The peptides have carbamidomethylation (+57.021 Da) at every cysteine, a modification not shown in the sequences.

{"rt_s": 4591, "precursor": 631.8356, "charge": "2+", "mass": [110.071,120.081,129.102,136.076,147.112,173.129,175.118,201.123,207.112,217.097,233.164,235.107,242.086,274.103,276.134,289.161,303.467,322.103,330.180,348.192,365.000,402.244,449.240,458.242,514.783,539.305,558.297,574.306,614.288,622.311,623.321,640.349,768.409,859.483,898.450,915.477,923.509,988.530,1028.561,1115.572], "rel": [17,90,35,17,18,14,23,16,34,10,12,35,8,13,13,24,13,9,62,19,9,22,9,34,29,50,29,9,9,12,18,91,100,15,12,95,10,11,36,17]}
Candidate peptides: {"FSLFQTHLNR": 0.99}
PTMs: none
Molecular formula: C58H87N17O15
Theoretical neutral mass: 1261.6568 Da
Precursor error: -0.1 ppm
Backbone bonds with an ion: 9 of 9
Interpreted peaks:
y1 +R: 175.118
y2 +N: 289.161
y3 +L: 402.244
y4 +H: 539.305
y5 +T: 640.349
y6 +Q: 768.409
y7 +F: 915.477
y7(2+): 458.242
y8 +L: 1028.561
y8(2+): 514.783
y9(2+) +S: 558.297
b2 +FS: 235.107
b3 +L: 348.192
b5 +FQ: 623.321
y7-17: 898.450
y7-18(2+): 449.240
b2-18: 217.097
b3-18: 330.180
a2: 207.112
SL-28 internal: 173.129
SL internal: 201.123
FQ internal: 276.134
immonium H: 110.071
immonium F: 120.081

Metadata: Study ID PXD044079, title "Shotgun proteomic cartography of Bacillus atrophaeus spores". Sample species: Bacillus atrophaeus ATCC 9372. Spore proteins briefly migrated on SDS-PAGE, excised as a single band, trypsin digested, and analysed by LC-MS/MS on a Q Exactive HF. Sample conditions: strain: ATCC 9372; material: spores; extract: SDS-PAGE single band, trypsin digest. The peptides come from proteins digested with trypsin. Analysis was carried out on Q Exactive HF.